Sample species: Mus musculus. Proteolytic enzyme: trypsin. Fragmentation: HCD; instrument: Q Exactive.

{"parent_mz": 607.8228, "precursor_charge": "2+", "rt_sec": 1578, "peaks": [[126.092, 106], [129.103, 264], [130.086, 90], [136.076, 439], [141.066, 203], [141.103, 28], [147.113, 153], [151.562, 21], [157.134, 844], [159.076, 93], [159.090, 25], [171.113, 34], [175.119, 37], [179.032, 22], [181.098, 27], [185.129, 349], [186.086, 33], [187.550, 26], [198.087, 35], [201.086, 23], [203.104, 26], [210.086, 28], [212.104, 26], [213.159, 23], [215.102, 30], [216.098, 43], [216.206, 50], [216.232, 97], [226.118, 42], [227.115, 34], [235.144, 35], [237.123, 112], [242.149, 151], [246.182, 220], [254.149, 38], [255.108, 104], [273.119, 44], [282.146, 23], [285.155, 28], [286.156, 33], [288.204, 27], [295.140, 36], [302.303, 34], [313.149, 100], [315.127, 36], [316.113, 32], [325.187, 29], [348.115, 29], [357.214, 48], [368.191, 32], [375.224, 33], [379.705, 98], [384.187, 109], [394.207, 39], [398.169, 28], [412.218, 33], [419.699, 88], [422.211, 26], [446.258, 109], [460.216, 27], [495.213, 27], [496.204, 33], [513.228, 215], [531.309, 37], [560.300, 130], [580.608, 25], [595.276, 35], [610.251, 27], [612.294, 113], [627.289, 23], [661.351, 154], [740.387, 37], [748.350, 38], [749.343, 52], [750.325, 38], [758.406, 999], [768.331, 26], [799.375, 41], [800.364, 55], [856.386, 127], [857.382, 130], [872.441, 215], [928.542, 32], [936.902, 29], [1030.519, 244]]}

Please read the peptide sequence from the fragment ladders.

The precursor ion (m/z 607.8228, charge 2+) has a neutral mass of 1213.631 Da.

The y series is read from the C-terminus and starts from water plus a proton (19.018):
y1 147.113: +128.095 = K
y2 246.182: +99.069 = V
y3 375.224: +129.042 = E
y4 446.258: +71.034 = A
y5 560.300: +114.042 = N
y6 661.351: +101.051 = T
y7 758.406: +97.055 = P
y8 872.441: +114.035 = N
y10 1030.519: +158.078 = a gap (could be A + S, or G + T, in either order)
Taking the last y ion from MH+ leaves 184.12 = a gap (could be A + L/I, in either order)

b series, N-terminal residue first, counted from a proton (1.007):
b2 185.129: +184.122 = a gap (could be A + L/I, in either order)
b3 242.149: +57.020 = G

The complement of y 872.441 lies 101.06 from b 242.149: T

So far the sequence reads [gap 184.122]GTNPTNAEVK, with masses in place of the unread parts.

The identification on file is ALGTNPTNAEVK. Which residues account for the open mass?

184.122: AL, 184.121 by calculation
Total: 1213.630 Da calculated, 1213.631 Da from the precursor.

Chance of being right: 99%
Fragment assignments: 129.10 = y1-18, 130.09 = y1-17, 141.07 = internal GT-18, 147.11 = y1, 157.13 = a2, 159.08 = internal GT, 171.11 = internal LG, 185.13 = b2, 186.09 = internal NA, 198.09 = internal TN-18, 201.09 = internal AE, 212.10 = internal NP, 216.10 = internal TN, 242.15 = b3, 246.18 = y2, 255.11 = internal GTN-18, 273.12 = internal GTN, 295.14 = internal TNP-18, 313.15 = internal TNP, 315.13 = internal NAE, 325.19 = b4-18, 357.21 = y3-18, 375.22 = y3, 379.71 = y7^2, 384.19 = internal PTNA, 446.26 = y4, 513.23 = internal PTNAE, 560.30 = y5, 612.29 = internal PTNAEV, 661.35 = y6, 740.39 = y7-18, 758.41 = y7, 872.44 = y8, 1030.52 = y10